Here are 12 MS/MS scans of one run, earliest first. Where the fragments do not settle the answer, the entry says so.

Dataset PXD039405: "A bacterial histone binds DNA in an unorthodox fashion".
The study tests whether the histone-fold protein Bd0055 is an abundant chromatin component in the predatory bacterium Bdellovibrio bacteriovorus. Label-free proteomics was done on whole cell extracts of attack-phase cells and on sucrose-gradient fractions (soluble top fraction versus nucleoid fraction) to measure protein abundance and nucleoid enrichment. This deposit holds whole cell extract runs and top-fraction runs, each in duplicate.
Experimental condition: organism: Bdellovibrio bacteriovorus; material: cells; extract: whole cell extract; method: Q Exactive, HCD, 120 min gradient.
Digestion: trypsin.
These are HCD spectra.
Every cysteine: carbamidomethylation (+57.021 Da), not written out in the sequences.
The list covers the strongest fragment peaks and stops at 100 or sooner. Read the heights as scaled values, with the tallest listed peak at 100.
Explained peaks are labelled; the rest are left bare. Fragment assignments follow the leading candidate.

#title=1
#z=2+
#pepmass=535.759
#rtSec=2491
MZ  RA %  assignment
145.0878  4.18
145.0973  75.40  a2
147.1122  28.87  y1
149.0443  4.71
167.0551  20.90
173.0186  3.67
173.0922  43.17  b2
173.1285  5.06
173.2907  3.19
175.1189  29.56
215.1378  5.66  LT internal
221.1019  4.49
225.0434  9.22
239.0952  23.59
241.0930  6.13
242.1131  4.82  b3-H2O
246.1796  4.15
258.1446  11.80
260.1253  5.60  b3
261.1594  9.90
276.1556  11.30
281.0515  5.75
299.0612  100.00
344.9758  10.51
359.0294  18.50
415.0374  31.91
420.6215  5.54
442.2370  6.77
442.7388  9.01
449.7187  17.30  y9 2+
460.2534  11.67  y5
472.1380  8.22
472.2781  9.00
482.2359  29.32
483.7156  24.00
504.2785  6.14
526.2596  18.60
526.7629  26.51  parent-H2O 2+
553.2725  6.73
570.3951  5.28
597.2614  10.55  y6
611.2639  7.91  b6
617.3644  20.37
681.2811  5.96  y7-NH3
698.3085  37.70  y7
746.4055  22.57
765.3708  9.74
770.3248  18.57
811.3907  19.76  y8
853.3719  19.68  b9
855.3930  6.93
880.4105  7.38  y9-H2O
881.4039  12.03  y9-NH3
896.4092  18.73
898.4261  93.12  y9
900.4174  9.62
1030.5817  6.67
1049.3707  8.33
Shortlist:
  TASLTDAGNAK with a sodium ion in place of a proton (+21.982 Da); the site is not settled (probable, 90%)
Observed mass: 1069.503 Da

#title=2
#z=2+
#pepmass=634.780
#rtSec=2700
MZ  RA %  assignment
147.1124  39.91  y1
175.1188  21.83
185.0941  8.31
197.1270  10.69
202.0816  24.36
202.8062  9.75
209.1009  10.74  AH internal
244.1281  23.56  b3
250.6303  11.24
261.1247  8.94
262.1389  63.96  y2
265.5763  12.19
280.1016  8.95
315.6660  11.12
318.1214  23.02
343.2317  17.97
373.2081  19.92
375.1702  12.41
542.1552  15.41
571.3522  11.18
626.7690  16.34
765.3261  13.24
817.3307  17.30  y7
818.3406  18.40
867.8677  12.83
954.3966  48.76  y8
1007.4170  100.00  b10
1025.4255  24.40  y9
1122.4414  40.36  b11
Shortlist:
  SGVAHFAAEDDK plus a sodium ion in place of a proton (+21.982 Da), site not determined (possible, 40%)
Observed mass: 1267.545 Da

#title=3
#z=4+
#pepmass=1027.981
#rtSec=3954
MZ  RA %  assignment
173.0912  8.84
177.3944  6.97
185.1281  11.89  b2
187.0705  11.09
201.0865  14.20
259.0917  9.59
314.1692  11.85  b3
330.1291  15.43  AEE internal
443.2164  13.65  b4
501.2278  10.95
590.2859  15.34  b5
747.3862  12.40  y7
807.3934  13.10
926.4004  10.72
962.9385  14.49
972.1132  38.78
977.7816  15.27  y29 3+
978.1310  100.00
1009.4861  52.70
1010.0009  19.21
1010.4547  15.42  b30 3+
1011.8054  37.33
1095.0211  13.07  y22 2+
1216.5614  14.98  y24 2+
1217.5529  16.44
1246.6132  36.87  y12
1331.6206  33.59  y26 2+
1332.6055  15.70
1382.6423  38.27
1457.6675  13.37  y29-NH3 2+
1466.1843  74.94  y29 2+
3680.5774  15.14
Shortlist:
  LAEEFVADEATPATTENEATPAHGEHAAPAGHHGEIAETK selected as M+2 (probable, 90%)
Formula: C175H264N50O65
Calculated monoisotopic mass: 4105.8890 Da
Observed mass: 4107.895 Da (M+2 peak)

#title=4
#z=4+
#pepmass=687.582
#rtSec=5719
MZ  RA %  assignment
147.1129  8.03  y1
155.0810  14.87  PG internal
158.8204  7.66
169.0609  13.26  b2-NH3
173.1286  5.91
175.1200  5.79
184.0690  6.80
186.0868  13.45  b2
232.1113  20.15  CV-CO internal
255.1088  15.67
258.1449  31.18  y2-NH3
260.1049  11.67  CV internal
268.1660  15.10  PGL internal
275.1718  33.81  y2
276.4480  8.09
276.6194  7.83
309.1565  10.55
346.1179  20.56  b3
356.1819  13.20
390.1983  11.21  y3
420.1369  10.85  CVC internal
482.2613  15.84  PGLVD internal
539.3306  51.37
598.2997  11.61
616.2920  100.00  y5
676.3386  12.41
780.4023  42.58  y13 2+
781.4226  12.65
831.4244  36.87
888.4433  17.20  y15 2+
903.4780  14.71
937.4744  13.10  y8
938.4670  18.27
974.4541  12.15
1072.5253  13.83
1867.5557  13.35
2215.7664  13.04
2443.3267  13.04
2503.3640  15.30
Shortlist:
  ANCVCPGLVDTPIHQFHALPEDQK selected as M+1 (probable, 90%)
Formula: C119H184N34O37S2
Calculated monoisotopic mass: 2745.3003 Da
Observed mass: 2746.299 Da (M+1 peak)

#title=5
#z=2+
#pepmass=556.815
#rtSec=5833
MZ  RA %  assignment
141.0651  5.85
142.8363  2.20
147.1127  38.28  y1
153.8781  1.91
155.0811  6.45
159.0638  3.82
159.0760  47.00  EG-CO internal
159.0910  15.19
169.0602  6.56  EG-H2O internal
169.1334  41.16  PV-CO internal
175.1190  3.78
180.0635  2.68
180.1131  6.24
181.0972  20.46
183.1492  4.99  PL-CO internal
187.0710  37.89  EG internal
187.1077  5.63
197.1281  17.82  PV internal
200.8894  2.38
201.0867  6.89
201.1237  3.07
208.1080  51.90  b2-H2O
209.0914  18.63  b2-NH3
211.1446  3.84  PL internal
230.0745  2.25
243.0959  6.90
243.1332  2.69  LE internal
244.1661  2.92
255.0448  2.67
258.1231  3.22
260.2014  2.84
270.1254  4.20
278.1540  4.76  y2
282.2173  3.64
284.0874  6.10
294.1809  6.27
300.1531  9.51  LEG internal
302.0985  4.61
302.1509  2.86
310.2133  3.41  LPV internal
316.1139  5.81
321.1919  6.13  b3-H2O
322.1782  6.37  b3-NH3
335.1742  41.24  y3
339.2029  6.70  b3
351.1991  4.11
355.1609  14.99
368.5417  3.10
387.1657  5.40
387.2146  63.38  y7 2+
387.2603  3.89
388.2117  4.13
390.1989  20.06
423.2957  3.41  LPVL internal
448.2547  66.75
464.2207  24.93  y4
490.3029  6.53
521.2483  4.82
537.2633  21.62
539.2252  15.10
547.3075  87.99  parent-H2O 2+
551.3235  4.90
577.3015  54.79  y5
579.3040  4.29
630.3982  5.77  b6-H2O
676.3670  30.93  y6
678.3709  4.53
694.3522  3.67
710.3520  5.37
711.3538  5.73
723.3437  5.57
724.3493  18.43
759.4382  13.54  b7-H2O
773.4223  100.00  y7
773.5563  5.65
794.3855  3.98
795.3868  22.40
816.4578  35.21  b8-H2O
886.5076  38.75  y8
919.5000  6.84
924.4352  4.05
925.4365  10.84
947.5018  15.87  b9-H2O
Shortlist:
  QPLPVLEGMK selected as M+1 (confident, 99%)
Formula: C50H86N12O14S
Calculated monoisotopic mass: 1110.6107 Da
Observed mass: 1111.615 Da (M+1 peak)

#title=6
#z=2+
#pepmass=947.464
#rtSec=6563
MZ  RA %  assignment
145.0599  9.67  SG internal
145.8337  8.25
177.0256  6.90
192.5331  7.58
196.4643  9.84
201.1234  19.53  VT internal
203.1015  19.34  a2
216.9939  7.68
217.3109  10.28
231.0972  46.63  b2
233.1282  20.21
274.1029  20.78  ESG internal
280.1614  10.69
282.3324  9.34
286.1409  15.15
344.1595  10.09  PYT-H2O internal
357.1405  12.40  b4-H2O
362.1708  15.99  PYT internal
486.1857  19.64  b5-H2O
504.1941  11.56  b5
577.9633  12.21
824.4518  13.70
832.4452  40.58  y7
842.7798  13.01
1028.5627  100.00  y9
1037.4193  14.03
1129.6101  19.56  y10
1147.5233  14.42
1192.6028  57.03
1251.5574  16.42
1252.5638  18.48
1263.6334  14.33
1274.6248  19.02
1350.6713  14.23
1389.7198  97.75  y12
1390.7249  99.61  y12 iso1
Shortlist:
  TESGEPYTPVTLLNDEK selected as M+1 (probable, 90%)
Formula: C82H129N19O32
Calculated monoisotopic mass: 1891.9051 Da
Observed mass: 1892.913 Da (M+1 peak)

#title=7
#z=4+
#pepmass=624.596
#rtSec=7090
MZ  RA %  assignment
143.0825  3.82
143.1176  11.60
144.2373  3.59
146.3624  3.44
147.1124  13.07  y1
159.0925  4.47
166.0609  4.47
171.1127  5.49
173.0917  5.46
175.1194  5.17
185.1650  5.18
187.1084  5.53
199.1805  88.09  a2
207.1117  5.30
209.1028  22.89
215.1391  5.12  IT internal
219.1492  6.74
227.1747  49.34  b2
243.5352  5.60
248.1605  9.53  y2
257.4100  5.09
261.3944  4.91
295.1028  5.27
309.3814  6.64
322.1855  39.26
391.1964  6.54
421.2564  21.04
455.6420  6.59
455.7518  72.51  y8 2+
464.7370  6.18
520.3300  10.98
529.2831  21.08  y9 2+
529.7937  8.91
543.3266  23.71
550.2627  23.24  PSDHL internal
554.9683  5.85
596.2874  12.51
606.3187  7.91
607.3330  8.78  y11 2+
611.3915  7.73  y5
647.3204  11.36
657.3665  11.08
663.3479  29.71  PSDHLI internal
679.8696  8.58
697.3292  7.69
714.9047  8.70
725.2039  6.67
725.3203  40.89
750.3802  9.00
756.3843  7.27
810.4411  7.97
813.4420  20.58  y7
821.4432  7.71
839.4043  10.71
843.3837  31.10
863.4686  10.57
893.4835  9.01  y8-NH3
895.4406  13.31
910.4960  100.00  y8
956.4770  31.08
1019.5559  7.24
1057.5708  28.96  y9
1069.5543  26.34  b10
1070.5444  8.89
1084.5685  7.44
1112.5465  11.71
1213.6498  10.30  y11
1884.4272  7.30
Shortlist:
  LLLDQGKGDEIVGVFPSDHLITK selected as M+1 (probable, 90%)
Formula: C113H184N28O35
Calculated monoisotopic mass: 2493.3479 Da
Observed mass: 2494.355 Da (M+1 peak)

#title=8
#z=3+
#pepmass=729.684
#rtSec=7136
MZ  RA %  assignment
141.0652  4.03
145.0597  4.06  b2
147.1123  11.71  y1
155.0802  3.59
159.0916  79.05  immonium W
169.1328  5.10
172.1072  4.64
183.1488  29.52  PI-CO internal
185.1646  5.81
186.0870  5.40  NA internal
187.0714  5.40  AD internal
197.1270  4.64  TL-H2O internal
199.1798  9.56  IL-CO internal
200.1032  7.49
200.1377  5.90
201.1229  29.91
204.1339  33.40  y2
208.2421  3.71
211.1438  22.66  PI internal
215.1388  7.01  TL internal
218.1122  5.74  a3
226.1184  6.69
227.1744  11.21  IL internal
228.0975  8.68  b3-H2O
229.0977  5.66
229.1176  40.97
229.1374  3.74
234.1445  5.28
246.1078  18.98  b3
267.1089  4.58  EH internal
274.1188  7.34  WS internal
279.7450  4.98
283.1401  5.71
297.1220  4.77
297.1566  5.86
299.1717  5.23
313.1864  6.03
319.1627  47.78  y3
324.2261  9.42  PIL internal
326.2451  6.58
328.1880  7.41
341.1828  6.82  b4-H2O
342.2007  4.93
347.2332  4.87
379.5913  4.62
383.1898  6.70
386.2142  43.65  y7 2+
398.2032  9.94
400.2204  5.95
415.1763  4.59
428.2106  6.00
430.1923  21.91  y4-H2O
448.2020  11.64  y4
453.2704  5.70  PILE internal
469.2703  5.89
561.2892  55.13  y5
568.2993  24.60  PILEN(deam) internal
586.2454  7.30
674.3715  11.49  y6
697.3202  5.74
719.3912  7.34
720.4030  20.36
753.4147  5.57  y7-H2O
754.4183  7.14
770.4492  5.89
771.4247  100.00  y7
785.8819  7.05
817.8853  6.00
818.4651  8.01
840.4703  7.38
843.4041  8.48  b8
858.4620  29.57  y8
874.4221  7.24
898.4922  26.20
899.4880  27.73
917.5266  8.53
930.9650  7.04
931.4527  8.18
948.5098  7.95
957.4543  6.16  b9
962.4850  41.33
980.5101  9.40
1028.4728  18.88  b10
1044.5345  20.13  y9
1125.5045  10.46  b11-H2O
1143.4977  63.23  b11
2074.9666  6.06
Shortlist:
  SGTLAEHFNADWSPILEN(deam)GK (confident, 99%)
Formula: C97H143N25O33
Calculated monoisotopic mass: 2186.0280 Da
Observed mass: 2186.030 Da

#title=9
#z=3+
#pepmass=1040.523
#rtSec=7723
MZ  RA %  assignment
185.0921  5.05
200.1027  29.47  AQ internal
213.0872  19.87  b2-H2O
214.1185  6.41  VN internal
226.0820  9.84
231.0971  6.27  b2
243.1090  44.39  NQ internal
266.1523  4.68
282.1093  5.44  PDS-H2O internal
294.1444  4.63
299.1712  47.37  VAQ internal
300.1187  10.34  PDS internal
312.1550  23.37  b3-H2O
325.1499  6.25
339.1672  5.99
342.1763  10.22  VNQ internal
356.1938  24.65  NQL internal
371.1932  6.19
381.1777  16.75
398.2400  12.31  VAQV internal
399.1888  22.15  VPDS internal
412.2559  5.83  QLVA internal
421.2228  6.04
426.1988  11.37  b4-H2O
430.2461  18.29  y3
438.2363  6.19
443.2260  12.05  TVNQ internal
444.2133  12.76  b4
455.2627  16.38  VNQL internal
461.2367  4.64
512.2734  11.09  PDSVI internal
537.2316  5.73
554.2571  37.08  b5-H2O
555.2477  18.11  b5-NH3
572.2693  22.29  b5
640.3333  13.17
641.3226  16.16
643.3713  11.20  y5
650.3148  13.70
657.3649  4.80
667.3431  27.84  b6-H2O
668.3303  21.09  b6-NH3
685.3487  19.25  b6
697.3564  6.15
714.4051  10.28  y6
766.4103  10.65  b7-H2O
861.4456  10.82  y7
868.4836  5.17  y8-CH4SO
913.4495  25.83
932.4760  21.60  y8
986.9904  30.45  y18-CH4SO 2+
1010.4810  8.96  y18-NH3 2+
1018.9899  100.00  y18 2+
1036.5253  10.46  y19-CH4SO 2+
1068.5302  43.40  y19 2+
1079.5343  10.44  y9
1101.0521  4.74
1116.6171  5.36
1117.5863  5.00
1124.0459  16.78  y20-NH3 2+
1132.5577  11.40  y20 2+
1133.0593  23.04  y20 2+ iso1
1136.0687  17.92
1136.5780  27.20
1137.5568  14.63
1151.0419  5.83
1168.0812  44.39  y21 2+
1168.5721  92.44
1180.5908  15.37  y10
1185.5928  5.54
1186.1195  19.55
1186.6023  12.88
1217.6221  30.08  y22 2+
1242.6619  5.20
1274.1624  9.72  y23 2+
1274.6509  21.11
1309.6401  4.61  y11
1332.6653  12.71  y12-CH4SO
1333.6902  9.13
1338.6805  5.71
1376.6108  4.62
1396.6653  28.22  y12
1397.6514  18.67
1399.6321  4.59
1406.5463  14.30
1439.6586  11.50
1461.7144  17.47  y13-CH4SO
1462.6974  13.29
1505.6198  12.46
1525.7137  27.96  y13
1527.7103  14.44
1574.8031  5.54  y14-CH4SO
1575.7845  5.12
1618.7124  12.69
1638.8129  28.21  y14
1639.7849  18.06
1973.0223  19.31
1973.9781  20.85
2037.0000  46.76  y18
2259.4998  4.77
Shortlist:
  ETVNQLVAQVPDSVIESETFAM(ox)AGRPWK selected as M+1 (confident, 99%)
Formula: C137H216N36O45S
Calculated monoisotopic mass: 3117.5441 Da
Observed mass: 3118.547 Da (M+1 peak)

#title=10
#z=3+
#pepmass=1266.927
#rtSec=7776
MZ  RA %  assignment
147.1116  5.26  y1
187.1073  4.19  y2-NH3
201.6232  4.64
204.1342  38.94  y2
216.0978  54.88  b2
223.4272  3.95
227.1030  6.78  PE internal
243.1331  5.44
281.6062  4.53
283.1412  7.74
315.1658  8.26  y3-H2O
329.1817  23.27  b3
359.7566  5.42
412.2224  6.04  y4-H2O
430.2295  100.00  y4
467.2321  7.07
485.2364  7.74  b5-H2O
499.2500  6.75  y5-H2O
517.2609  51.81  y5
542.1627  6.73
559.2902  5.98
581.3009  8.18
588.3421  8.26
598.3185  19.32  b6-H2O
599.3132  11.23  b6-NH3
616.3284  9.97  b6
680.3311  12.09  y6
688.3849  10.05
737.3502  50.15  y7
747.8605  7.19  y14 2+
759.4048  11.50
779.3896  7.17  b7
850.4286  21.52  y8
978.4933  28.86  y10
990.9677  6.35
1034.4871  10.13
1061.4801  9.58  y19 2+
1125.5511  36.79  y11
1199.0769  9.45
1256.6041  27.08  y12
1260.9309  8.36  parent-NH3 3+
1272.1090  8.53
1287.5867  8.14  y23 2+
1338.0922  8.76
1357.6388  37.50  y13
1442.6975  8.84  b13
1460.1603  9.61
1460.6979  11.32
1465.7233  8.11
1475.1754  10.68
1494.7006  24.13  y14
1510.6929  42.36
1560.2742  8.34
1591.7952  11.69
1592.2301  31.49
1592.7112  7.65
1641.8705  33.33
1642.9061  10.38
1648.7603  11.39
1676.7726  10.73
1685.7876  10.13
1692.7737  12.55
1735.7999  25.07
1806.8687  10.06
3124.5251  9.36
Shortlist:
  TNLSSLYTSEKAFYAEYTAYHTMFGAIGYSPEGK selected as M+1 (confident, 99%)
Formula: C174H249N39O55S
Calculated monoisotopic mass: 3796.7607 Da
Observed mass: 3797.759 Da (M+1 peak)

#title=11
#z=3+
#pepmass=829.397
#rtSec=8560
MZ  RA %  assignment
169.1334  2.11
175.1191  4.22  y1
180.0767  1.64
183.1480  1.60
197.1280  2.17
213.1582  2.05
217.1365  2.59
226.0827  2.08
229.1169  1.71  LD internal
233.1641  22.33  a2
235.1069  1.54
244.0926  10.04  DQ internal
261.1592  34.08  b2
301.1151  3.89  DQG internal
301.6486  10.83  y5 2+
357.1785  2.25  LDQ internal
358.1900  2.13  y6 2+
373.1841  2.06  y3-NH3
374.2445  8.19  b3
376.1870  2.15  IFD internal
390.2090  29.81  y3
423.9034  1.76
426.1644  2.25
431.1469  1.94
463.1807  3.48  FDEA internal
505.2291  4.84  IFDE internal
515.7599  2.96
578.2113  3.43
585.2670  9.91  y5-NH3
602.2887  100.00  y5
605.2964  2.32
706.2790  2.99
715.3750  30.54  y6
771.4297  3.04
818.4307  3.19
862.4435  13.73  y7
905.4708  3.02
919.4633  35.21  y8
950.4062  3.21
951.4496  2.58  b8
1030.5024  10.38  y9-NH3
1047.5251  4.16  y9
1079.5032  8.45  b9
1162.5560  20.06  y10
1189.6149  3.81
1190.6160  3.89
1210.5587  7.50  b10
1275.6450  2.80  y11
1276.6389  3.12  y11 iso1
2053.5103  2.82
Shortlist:
  FLIFDEADQMLDQGFLPDTNR selected as M+1 (confident, 99%)
Formula: C111H165N27O36S
Calculated monoisotopic mass: 2484.1631 Da
Observed mass: 2485.169 Da (M+1 peak)

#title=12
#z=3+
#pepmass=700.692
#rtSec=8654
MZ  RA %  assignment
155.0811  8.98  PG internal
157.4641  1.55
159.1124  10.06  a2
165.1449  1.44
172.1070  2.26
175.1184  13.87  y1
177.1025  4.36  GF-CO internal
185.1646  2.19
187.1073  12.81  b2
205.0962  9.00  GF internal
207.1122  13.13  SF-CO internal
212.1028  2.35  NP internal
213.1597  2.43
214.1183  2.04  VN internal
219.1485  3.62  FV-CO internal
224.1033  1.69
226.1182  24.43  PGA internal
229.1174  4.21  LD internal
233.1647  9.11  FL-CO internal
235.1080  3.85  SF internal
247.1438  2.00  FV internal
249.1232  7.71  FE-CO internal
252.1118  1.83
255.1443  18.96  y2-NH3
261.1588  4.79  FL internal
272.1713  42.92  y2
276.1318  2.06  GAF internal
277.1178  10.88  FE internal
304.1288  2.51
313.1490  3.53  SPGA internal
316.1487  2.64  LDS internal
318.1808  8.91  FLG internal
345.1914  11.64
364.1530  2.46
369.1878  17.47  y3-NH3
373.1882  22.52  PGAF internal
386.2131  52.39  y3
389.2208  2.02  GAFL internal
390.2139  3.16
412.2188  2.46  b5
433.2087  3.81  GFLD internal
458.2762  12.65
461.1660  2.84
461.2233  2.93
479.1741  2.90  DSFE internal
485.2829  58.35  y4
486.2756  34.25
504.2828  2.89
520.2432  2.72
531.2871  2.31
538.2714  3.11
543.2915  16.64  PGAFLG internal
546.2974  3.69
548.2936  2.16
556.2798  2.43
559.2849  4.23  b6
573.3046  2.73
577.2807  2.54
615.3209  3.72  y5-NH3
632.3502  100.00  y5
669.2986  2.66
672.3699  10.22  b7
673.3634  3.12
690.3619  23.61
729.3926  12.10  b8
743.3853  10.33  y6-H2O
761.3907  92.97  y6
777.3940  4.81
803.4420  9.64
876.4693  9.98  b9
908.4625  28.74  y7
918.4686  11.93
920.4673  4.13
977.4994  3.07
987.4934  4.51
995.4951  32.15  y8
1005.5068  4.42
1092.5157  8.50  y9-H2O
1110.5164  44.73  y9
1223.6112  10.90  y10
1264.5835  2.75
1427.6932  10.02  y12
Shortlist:
  VSPGAFLGFLDSFEFVNPR selected as M+1 (confident, 99%)
Formula: C100H143N23O27
Calculated monoisotopic mass: 2098.0524 Da
Observed mass: 2099.054 Da (M+1 peak)